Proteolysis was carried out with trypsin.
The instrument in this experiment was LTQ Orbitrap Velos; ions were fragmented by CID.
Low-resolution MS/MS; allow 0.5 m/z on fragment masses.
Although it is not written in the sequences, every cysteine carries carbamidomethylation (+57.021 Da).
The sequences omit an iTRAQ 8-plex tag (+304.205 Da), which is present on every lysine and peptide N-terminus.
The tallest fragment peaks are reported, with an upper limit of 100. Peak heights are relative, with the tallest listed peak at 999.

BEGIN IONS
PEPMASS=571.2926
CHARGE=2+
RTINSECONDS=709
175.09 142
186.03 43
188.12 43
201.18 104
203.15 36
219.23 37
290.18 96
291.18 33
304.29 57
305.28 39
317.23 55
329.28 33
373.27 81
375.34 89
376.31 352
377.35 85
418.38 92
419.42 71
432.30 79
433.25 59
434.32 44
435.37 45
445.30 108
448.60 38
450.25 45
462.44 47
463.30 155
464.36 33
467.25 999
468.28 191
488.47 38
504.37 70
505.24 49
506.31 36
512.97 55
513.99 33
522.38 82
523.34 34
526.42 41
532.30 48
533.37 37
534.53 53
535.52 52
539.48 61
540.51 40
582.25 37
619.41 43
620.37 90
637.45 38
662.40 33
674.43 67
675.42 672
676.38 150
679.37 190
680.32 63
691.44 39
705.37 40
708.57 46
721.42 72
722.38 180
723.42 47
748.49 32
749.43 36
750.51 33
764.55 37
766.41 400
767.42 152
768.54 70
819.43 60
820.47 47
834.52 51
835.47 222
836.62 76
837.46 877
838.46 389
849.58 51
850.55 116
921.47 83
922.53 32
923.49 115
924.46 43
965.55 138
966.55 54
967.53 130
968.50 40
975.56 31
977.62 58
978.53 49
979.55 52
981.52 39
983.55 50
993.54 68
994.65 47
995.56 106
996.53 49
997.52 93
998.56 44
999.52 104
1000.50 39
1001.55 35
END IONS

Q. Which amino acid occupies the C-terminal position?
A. Arginine [R].

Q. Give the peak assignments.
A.
* 467.25 = y3
* 675.42 = b4
* 766.41 = y6
* 376.31 = b1
* 468.28 = y3 13C
* 679.37 = y5
* 463.30 = b2
* 767.42 = y6 13C
* 676.38 = b4 13C
* 175.09 = y1
* 967.53 = b6
* 445.30 = b2-H2O
* 377.35 = b1 13C
* 680.32 = y5 13C
* 304.29 = y2
* 532.30 = a3
* 435.37 = a2
* 450.25 = y3-NH3
* 968.50 = b6 13C
* 582.25 = y4
* 464.36 = b2 13C

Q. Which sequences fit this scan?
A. ASPDYER
Probability: 0.98

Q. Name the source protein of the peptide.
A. Aldehyde dehydrogenase family 3 member A2 (Aldh3a2, P30839, Rattus norvegicus), residues 275 to 281.